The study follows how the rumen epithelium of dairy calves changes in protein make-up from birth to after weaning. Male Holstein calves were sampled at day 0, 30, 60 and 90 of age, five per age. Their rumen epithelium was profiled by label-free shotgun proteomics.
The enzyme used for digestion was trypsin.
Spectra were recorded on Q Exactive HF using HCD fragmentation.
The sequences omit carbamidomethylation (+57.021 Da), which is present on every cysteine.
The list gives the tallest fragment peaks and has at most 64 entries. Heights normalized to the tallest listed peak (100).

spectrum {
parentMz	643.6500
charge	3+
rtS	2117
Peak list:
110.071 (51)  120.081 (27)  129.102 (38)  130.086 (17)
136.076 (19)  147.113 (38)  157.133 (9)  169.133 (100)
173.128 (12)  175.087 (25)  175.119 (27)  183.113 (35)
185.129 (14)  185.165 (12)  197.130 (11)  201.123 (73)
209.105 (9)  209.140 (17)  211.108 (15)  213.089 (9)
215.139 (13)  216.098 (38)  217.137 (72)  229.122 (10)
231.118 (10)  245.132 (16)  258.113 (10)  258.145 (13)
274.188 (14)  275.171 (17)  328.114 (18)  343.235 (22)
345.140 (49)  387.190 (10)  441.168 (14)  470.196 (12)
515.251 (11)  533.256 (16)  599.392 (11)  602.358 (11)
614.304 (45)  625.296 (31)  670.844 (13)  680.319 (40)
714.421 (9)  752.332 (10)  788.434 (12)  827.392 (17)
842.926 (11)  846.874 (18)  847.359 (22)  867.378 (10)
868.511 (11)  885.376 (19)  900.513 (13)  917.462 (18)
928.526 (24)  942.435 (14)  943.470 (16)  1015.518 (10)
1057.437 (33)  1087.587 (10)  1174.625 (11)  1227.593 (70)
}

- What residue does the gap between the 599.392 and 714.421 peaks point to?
  Gap of 115.029 observed, consistent with residue mass 115.027 for aspartate (D).

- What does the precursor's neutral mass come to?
  Subtract 1.00728 from the m/z and multiply the result by 3: 1927.928 Da.

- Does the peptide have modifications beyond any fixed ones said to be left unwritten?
  No, none.

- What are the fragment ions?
  * 147.113 = y1 +K
* 343.235 = y3 +PV
* 599.392 = y5 +KQ
* 714.421 = y6 +D
* 1015.518 = y8 +DW
* 1227.593 = y10 +PD
* 614.304 = y10^2
* 670.844 = y11^2 +L
* 842.926 = y14^2 +SQE
* 245.132 = b2 +LM
* 129.102 = y1-H2O
* 130.086 = y1-NH3
* 217.137 = a2
* 328.114 = int PDD
* 345.140 = int SQE

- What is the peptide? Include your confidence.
  LMSQELPDDWDKQPVK
Conf.: 0.99